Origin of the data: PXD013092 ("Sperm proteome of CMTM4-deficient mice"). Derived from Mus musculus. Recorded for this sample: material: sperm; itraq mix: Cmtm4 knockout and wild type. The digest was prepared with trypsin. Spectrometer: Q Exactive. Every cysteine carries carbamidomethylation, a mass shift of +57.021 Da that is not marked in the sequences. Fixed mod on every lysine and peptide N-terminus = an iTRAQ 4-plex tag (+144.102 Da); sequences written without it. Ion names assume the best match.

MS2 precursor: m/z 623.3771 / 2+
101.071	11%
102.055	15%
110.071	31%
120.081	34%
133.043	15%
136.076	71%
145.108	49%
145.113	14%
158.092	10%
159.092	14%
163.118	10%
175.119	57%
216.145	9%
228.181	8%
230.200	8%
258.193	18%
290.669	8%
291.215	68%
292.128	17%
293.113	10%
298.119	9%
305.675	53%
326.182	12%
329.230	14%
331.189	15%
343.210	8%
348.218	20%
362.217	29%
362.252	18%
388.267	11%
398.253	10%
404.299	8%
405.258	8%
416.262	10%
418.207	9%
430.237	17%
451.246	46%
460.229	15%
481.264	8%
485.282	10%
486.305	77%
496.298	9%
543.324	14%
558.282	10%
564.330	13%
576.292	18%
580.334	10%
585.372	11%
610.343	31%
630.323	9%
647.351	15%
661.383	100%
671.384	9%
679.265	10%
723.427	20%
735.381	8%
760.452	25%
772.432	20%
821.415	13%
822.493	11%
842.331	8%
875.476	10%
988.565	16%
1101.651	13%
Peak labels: 661.383 y4, 486.305 b3, 291.215 y1, 145.108 whole tag, 451.246 y2, 760.452 y5, 258.193 b1, 988.565 y7, 133.043 imm C(cam), 564.330 y3, 585.372 b4, 875.476 y6, 230.200 a1
Suggested sequence: ILDVPLCK
Posterior probability: 0.99
Chemical formula: C51[13C]6H100N12[15N]2O14S
Mass error: -0.8 ppm
Cleavages seen: 7 of 7
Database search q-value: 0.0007
From protein: Folate receptor alpha (Folr1, P35846)
Species: Mus musculus
Measured neutral mass: 1244.740 Da
Residues the ladder does not order: none